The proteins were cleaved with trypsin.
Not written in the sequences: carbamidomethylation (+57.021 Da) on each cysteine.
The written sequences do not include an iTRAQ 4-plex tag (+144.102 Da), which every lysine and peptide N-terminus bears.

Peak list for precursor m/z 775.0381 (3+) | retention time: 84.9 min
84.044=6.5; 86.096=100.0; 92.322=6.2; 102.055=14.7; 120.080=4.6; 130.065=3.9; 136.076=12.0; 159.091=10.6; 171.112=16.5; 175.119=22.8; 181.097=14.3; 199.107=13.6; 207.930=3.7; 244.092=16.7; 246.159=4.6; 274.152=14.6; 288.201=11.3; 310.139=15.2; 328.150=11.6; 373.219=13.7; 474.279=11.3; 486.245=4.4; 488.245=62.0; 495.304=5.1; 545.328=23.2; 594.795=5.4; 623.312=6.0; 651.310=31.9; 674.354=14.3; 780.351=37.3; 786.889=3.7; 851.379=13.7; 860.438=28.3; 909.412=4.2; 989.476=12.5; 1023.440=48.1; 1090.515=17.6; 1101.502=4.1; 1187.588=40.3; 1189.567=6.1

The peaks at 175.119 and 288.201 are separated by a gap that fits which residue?
A residue mass of 113.084, that of leucine or isoleucine (L/I), matches the observed gap of 113.082.

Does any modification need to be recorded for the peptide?
The answer is no.

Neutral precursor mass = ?
Neutral mass: 2322.092 Da; formula: (m/z − 1.00728) × 3.

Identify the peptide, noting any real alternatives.
EVDYEAGDIPTEWEAWIR
Estimated probability: 0.99
Also possible: -

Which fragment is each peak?
84.044,Imm-E-18
86.096,Imm-L/I
102.055,Imm-E
136.076,Imm-Y
159.091,Imm-W
171.112,int(PT-28)
175.119,y1
181.097,int(PT-18)
199.107,int(PT)
244.092,int(AGD)
246.159,a1
274.152,b1
288.201,y2
310.139,int(PTE-18)
328.150,int(PTE)
373.219,b2
474.279,y3
486.245,y7-18^2+
488.245,b3
545.328,y4
623.312,a4
651.310,b4
674.354,y5
780.351,b5
851.379,b6
860.438,y6
909.412,y15-18^2+
989.476,y7
1023.440,b8
1090.515,y8
1187.588,y9